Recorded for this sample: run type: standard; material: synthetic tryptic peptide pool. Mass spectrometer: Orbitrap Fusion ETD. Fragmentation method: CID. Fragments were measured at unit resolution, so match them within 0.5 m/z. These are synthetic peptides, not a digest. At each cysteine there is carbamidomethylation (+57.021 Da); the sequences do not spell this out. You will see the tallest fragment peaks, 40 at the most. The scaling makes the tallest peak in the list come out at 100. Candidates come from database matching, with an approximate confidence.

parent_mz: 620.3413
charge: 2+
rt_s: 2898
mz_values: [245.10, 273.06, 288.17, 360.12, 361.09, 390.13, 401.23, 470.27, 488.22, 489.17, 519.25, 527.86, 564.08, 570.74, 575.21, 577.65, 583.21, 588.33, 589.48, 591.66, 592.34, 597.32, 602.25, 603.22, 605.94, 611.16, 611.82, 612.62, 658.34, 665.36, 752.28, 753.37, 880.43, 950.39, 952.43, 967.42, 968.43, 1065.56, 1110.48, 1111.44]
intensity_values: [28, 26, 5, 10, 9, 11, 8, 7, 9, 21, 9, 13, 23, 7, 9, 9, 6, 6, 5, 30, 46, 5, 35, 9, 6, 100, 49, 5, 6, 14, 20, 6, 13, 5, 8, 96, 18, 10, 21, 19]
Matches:
1. [Delta:H(2)C(2)]-VFSQSTYLIR: 0.60
Neutral mass: 1238.668 Da
Assigned peaks:
288.17 y2 +IR
401.23 y3 +L
665.36 y5 +TY
752.28 y6 +S
880.43 y7 +Q
967.42 y8 +S
273.06 b2 +[Delta:H(2)C(2)]-VF
360.12 b3 +S
488.22 b4 +Q
575.21 b5 +S
952.43 b8 +TYL
1065.56 b9 +I
950.39 y8-NH3
470.27 b4-H2O
658.34 b6-H2O
245.10 a2
611.16 precursor-H2O²⁺
753.37 y6 isotope
968.43 y8 isotope